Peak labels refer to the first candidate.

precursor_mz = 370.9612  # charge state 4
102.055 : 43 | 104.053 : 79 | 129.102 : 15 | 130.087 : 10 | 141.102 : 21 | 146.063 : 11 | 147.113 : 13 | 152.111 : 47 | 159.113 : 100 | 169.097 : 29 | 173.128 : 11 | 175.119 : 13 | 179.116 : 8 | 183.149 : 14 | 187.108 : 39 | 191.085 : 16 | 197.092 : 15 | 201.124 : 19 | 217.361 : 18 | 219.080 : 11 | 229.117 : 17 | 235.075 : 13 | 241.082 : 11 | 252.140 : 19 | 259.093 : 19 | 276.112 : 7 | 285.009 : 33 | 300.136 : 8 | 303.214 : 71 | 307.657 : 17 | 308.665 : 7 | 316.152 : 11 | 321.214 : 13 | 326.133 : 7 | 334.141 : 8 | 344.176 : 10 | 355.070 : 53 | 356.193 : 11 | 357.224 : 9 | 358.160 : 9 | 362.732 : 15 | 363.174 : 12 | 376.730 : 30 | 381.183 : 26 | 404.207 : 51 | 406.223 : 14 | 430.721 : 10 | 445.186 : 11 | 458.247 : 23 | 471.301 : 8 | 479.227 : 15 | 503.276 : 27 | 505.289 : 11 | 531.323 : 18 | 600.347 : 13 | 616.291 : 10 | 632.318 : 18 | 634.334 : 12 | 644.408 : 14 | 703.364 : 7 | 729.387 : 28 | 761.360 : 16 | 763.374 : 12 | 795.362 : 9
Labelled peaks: none
Candidates: no confident match
Neutral mass: 1479.816 Da

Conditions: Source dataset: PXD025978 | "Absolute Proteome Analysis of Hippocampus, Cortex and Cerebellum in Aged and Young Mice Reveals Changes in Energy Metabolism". The biological material was derived from Mus musculus. The protease here was trypsin. Fragmentation: HCD; instrument: Q Exactive HF.